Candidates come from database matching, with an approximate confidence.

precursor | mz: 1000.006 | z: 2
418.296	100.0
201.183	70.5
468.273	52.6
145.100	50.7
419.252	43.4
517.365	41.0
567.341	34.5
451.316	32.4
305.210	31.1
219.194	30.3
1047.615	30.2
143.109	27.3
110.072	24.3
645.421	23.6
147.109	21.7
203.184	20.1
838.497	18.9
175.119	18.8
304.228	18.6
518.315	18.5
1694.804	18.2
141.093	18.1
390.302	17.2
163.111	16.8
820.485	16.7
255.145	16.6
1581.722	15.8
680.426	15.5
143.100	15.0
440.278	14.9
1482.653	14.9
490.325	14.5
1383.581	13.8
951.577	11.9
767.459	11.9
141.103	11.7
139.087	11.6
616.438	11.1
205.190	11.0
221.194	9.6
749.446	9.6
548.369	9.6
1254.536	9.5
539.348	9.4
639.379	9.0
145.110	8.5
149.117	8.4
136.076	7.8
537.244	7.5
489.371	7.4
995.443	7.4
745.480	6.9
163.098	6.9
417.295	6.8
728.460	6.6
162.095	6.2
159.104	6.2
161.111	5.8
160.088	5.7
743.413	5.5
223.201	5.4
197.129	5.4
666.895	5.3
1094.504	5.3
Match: (+304.21)-LVVEC(+57.02)VMNNVTC(+57.02)TR (very high, 99%)
Modified residues: an iTRAQ 8-plex tag on the N-terminus, carbamidomethylation on C5 and carbamidomethylation on C12 | Molecular formula: C75[13C]7H143N24[15N]O26S3 | Matched intensity: 26% | Bond coverage: 8 of 13 | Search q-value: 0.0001 | Protein match: Fatty acid-binding protein 5 (FABP5, Q01469) | Taxon: Homo sapiens | Precursor neutral mass: 1997.997 Da | Residues whose order the peaks leave open: M7-V10, T11-T13
Fragment ions: 175.119 -> y1 | 537.244 -> y4 | 995.443 -> y8 | 1094.504 -> y9 | 1254.536 -> y10 | 1383.581 -> y11 | 1482.653 -> y12 | 1581.722 -> y13 | 418.296 -> b1 | 517.365 -> b2 | 616.438 -> b3 | 745.480 -> b4 | 390.302 -> a1 | 489.371 -> a2 | 305.210 -> whole tag

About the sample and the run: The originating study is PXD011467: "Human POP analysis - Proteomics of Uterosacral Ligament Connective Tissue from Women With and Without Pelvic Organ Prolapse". The material is from Homo sapiens. The sample: material: uterosacral ligament connective tissue. Proteins were subjected to digestion with trypsin. The measurements were made on Q Exactive.